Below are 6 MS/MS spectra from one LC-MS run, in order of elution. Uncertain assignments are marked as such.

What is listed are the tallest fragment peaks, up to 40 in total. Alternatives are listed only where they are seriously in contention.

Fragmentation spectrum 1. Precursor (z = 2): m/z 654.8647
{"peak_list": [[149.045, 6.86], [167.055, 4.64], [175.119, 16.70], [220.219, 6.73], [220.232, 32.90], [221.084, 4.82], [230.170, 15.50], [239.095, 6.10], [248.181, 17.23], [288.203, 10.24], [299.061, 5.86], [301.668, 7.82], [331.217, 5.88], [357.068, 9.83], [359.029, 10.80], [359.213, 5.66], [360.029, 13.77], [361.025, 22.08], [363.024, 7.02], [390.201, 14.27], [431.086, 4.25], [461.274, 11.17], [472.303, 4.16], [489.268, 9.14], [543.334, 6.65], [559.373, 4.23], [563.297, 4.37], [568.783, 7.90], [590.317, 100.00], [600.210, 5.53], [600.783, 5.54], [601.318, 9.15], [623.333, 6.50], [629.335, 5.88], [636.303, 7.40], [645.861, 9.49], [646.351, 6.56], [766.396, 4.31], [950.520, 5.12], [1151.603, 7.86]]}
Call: (+229.16)-ELAHSPAQAR
Chance of being right: 99%
What each peak is:
  175.119 y1
  629.335 y6
  766.396 y7
  950.520 y9
  359.213 b1
  543.334 b3
  331.217 a1
  645.861 p-H2O^2
  646.351 p-NH3^2
  230.170 whole tag

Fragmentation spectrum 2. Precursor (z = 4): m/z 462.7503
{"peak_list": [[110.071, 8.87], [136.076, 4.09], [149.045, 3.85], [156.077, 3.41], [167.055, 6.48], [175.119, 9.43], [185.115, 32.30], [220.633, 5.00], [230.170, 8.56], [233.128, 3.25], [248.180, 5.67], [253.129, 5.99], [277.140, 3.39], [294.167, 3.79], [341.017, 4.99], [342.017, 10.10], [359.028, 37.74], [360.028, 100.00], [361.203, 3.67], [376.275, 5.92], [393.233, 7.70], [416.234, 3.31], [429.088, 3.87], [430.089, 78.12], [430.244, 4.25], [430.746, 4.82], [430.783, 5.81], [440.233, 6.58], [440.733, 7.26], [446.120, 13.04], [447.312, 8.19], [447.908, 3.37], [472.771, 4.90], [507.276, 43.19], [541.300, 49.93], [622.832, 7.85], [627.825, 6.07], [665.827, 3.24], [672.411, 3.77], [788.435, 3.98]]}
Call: (+229.16)-YNPYHRPEDAK(+229.16)
Chance of being right: 99%
What each peak is:
  376.275 y1
  447.312 y2
  788.435 y5
  472.771 y6^2
  541.300 y7^2
  361.203 y7^3
  622.832 y8^2
  447.908 y9^3
  393.233 b1
  507.276 b2
  110.071 imm(H)
  136.076 imm(Y)
  230.170 whole tag

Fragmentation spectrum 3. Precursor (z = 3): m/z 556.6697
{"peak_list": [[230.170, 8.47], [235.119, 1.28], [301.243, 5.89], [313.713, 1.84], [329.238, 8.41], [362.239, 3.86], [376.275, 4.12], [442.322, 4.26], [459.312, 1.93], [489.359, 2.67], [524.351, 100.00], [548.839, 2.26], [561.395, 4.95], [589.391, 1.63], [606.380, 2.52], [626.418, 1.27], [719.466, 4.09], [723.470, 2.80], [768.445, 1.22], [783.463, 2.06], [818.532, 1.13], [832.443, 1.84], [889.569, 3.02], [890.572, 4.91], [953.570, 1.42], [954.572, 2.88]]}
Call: (+229.16)-LM(+15.99)LDNIPHIK(+229.16)
Chance of being right: 90%
What each peak is:
  376.275 y1
  489.359 y2
  626.418 y3
  313.713 y3^2
  723.470 y4
  362.239 y4^2
  832.443 b5
  768.445 b5-CH4SO
  230.170 whole tag

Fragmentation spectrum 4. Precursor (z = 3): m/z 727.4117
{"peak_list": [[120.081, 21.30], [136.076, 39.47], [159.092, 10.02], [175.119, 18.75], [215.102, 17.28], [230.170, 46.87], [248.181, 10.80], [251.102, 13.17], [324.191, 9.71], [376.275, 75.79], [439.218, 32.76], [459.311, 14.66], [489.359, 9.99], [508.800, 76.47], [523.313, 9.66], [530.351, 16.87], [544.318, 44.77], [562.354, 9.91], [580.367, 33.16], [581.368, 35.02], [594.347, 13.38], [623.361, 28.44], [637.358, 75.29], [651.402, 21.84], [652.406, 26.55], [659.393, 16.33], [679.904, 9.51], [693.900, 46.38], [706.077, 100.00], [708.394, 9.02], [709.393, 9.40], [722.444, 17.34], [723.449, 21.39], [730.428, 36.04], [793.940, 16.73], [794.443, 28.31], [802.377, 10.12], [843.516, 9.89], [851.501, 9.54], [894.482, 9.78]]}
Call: (+229.16)-K(+229.16)QWDAWIAEAM(+15.99)K(+229.16)
Chance of being right: 99%
What each peak is:
  376.275 y1
  523.313 y2
  594.347 y3
  508.800 b4^2
  544.318 b5^2
  637.358 b6^2
  693.900 b7^2
  793.940 b9^2
  459.311 y2-CH4SO
  530.351 y3-CH4SO
  659.393 y4-CH4SO
  730.428 y5-CH4SO
  843.516 y6-CH4SO
  706.077 p-CH4SO^3
  159.092 imm(W)
  230.170 whole tag
  794.443 b9^2 M+1

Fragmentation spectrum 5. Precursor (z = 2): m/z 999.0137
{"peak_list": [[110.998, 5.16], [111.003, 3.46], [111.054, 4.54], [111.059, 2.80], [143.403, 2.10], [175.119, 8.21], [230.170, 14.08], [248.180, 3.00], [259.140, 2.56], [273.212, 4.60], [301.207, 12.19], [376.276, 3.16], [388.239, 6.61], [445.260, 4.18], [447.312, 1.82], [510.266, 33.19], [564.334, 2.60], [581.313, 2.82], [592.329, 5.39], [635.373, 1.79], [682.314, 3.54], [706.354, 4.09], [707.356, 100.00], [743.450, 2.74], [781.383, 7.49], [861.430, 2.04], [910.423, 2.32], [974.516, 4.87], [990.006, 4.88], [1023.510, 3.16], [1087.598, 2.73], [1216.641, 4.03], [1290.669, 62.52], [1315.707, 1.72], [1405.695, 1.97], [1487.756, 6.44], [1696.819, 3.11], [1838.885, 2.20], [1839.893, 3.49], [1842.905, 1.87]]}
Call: (+229.16)-ASGFDPGLLEVGDAYTR
Chance of being right: 50%
Not ruled out: (+229.16)-ASGFDPGLIEVGDAYTR [50%]
What each peak is for the first candidate:
  175.119 y1
  510.266 y4
  682.314 y6
  781.383 y7
  910.423 y8
  1023.510 y9
  1290.669 y12
  1405.695 y13
  1696.819 y16
  301.207 b1
  388.239 b2
  445.260 b3
  592.329 b4
  707.356 b5
  861.430 b7
  974.516 b8
  1087.598 b9
  1216.641 b10
  1315.707 b11
  1487.756 b13
  259.140 y2-NH3
  273.212 a1
  564.334 a4
  990.006 p-H2O^2
  230.170 whole tag

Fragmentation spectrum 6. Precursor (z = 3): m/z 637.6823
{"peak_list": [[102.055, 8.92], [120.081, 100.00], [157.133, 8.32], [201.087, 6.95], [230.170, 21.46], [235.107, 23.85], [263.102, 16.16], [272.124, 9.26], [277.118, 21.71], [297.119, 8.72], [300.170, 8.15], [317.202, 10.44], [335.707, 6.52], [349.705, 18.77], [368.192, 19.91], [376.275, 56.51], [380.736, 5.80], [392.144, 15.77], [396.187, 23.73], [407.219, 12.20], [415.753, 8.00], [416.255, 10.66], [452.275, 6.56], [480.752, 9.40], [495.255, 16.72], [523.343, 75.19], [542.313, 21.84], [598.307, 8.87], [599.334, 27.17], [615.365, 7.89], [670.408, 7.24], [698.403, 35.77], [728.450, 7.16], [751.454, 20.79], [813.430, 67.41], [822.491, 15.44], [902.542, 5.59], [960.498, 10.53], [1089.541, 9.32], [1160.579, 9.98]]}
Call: (+229.16)-SPQGVDFEALDFK(+229.16)
Chance of being right: 99%
What each peak is:
  376.275 y1
  523.343 y2
  751.454 y4
  822.491 y5
  317.202 b1
  542.313 b3
  599.334 b4
  698.403 b5
  813.430 b6
  960.498 b7
  1089.541 b8
  1160.579 b9
  598.307 y8-H2O^2
  670.408 a5
  201.087 int. EA
  235.107 int. DF-CO
  263.102 int. DF
  272.124 int. GVD
  277.118 int. FE
  392.144 int. DFE
  102.055 imm(E)
  120.081 imm(F)
  230.170 whole tag

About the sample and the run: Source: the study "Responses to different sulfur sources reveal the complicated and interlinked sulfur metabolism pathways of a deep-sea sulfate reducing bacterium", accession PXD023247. Sample organism: Oceanidesulfovibrio marinus. The digest was prepared with trypsin. Spectra were recorded on Q Exactive Plus using HCD fragmentation.